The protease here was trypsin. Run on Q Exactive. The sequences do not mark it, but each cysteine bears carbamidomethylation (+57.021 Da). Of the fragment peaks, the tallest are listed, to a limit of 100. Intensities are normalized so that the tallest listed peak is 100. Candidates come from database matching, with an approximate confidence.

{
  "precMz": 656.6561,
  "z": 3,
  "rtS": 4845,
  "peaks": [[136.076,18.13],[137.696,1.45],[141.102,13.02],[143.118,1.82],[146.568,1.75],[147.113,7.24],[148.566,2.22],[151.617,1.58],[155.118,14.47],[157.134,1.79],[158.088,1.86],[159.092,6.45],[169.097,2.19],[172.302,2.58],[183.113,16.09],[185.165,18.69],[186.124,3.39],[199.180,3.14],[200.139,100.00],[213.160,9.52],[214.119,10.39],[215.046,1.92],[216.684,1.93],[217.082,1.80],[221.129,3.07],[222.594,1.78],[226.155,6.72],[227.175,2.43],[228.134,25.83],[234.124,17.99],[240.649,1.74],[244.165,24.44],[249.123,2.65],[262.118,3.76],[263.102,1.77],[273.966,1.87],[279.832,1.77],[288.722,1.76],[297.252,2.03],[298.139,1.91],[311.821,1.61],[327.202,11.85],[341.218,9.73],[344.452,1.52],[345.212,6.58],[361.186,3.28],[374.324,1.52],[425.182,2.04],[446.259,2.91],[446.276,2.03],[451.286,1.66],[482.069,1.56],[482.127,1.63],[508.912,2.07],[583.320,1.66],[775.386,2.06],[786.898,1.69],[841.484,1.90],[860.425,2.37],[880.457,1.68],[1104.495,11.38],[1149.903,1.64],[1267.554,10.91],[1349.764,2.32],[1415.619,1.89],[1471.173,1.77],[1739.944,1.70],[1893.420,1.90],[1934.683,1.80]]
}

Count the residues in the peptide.
Residues: 16.

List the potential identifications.
NILVNFYDEYNHTTPK
Probability correct: 99%
Other candidates: n/a

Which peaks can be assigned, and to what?
200.139	a2
228.134	b2
244.165	y2
185.165	internal-LV-CO
136.076	Imm-Y
234.124	internal-NF-CO
327.202	y3-H2O
1104.495	y9
1267.554	y10
214.119	internal-VN
341.218	b3
213.160	internal-LV
147.113	y1
226.155	y2-H2O
345.212	y3
262.118	internal-NF
186.124	internal-VN-CO
361.186	internal-VNF
199.180	internal-IL-CO
446.259	y4
227.175	internal-IL
860.425	y7
425.182	internal-NFY
583.320	y5

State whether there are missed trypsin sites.
Count: 0.

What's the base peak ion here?
m/z 200.139 is a2: the first 2 residues (NI), charge 1+, minus CO.

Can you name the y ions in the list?
y1, y2, y3, y4, y5, y7, y9 and y10.